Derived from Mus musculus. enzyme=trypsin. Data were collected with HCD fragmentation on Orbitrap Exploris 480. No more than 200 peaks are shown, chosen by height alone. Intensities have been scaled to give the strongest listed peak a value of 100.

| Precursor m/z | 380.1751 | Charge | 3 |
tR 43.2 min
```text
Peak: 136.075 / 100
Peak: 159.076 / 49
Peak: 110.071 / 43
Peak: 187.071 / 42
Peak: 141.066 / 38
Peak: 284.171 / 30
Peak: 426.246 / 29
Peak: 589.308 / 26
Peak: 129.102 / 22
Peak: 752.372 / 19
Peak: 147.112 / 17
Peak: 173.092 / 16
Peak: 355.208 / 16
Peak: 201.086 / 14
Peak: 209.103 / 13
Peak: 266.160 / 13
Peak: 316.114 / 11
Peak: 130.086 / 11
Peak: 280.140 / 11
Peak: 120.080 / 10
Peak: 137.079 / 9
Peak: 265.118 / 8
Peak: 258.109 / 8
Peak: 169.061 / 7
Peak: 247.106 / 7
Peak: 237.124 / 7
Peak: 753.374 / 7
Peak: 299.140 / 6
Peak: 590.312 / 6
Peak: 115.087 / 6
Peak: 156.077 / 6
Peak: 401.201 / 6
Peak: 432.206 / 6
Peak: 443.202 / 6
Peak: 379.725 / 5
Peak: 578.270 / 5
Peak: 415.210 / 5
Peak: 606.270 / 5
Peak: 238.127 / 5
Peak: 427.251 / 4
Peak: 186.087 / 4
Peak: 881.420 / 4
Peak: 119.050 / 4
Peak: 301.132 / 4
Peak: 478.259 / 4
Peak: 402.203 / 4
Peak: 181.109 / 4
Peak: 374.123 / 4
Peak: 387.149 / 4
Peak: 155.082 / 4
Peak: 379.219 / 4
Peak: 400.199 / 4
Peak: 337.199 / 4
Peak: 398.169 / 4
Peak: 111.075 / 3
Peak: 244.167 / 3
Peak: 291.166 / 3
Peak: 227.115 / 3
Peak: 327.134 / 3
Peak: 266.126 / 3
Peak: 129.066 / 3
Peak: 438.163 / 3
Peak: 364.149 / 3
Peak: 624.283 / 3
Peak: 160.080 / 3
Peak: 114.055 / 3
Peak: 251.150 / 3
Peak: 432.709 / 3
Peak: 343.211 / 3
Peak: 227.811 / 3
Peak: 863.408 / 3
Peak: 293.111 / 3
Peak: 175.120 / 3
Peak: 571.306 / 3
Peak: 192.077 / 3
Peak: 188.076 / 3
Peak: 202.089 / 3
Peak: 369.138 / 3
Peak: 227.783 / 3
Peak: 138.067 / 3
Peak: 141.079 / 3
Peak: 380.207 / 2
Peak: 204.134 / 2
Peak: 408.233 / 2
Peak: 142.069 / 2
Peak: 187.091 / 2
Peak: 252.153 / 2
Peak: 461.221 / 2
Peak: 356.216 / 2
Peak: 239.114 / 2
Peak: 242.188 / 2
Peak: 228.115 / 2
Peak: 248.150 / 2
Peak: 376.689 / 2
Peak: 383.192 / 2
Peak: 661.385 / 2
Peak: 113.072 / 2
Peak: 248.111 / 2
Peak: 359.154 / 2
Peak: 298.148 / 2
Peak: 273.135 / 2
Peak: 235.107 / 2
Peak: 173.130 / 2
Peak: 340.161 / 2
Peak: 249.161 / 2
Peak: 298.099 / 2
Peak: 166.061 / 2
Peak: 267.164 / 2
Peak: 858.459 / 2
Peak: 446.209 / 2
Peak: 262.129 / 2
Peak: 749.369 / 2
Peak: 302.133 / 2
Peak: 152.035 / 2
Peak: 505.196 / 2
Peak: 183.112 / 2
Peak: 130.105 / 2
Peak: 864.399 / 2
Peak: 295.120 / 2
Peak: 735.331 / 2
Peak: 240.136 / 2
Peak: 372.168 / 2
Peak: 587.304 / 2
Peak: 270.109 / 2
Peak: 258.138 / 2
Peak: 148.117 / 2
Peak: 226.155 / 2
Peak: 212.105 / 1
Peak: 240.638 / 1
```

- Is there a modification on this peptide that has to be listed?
  Nope.

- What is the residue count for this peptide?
  A total of 10 residues.

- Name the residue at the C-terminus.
  It is lysine (K).

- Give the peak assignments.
  110.071 = Imm-H, 111.075 = Imm-H isotope, 129.102 = y1-H2O, 130.086 = y1-NH3, 130.105 = y1-H2O isotope, 136.075 = Imm-Y, 137.079 = Imm-Y isotope, 147.112 = y1, 148.117 = y1 isotope, 159.076 = a2, 160.080 = a2 isotope, 169.061 = b2-H2O, 173.092 = internal AE-CO, 181.109 = internal AH-CO, 187.071 = b2, 188.076 = b2 isotope, 201.086 = internal AE, 202.089 = internal AE isotope, 209.103 = internal AH, 235.107 = internal YA, 258.109 = b3, 265.118 = internal EY-CO, 266.160 = y2-H2O, 267.164 = y2-H2O isotope, 280.140 = internal AAH, 284.171 = y2, 293.111 = internal EY, 299.140 = internal YY-CO, 316.114 = internal DAE, 327.134 = internal YY, 337.199 = y3-H2O, 355.208 = y3, 359.154 = a4, 364.149 = internal AEY, 369.138 = b4-H2O, 376.689 = y6++, 387.149 = b4, 398.169 = internal YYA, 408.233 = y4-H2O, 426.246 = y4, 427.251 = y4 isotope, 432.206 = y7-H2O++, 432.709 = y7-H2O++ isotope, 443.202 = internal YAAH, 589.308 = y5, 590.312 = y5 isotope, 752.372 = y6, 753.374 = y6 isotope, 863.408 = y7-H2O, 881.420 = y7

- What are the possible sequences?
  ADAEYYAAHK (confidence 0.99)

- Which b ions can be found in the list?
  b2, b3 and b4.

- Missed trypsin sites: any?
  It has none.

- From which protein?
  Erlin-1 (Erlin1, Q91X78), residues 260 to 269.

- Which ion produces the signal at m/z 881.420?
  The annotation at m/z 881.420 is y7, which stands for the last 7 residues (EYYAAHK), charge 1+.